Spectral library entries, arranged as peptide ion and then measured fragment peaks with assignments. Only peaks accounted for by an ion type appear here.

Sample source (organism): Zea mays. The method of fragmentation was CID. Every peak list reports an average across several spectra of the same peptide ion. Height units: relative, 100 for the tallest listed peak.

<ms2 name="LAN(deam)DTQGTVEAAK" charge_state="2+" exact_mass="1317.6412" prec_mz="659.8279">
<m_z>1205.548 1134.511 1116.502 1019.485 904.460 803.413 786.389 675.356 650.811 644.279 618.336 603.276 594.269 567.757 558.753 517.289 516.223 452.732 418.222 415.175 332.102 289.181</m_z>
<i>22 77 7 20 61 48 17 100 21 13 15 66 14 31 15 12 11 10 17 16 9 10</i>
<label>"y12" "y11" "y11-H2O" "y10" "y9" "y8" "y8-NH3" "y7" "parent-H2O++" "b6" "y6" "y12++" "y12-H2O++" "y11++" "y11-H2O++" "y5" "b5" "y9++" "y4" "b4" "internal N(deam)DT" "y3"</label>
</ms2>
Chance of being right: 99%